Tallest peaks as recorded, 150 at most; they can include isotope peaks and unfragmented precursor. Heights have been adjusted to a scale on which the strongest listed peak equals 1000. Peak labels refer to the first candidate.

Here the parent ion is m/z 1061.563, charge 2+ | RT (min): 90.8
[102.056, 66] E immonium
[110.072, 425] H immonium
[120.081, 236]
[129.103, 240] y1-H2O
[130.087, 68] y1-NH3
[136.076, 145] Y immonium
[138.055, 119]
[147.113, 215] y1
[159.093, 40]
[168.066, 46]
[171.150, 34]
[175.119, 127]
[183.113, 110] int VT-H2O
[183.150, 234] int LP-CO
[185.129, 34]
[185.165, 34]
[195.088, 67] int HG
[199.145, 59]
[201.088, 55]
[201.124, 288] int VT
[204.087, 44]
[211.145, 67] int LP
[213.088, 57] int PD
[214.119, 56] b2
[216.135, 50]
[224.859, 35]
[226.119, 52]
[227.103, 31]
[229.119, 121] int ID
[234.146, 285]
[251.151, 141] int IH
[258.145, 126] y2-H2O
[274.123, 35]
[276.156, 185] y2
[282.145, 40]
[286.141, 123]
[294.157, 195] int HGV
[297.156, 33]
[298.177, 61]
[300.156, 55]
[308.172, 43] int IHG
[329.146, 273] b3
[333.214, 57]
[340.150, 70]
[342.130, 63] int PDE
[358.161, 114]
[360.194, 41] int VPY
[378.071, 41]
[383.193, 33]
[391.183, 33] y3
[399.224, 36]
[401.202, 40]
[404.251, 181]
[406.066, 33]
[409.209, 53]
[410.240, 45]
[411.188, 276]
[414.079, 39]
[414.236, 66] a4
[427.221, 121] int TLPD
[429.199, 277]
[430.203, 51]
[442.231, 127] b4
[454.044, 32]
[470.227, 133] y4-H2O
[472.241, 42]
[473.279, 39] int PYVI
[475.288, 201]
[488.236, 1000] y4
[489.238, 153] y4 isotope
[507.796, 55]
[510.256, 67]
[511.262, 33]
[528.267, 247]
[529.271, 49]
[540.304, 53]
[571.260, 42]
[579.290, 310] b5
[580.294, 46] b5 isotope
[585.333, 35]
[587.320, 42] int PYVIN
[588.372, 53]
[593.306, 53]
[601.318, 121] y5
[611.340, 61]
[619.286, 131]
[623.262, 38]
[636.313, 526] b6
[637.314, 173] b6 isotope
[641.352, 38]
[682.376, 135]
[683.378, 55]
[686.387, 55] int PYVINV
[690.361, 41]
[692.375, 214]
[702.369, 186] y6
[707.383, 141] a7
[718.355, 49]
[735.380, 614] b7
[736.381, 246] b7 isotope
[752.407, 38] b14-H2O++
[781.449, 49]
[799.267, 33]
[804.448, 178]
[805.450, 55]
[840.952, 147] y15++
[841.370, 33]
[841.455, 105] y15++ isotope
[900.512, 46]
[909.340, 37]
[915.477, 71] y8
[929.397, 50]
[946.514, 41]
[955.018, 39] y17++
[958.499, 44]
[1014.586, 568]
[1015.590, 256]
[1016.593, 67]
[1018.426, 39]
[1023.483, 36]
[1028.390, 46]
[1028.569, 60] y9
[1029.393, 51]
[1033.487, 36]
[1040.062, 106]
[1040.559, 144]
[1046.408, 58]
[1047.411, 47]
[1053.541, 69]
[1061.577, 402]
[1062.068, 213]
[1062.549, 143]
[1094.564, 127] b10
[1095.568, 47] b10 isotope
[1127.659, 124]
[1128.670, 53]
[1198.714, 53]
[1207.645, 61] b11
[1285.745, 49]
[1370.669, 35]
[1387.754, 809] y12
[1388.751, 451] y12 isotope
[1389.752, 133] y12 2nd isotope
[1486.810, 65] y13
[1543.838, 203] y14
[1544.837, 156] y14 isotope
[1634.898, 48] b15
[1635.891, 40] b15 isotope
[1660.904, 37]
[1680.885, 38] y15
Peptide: (+43.01)-GIDIHGVPYVINVTLPDEK
How sure: firm
Chemical formula: C96H152N24O30; Cleavages seen: 14 of 18

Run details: The sample derives from Homo sapiens. The sample: material: kidney tissue; method: LC-MS/MS, Q Exactive HF. The proteins were cleaved with trypsin. Fragmentation was carried out by HCD.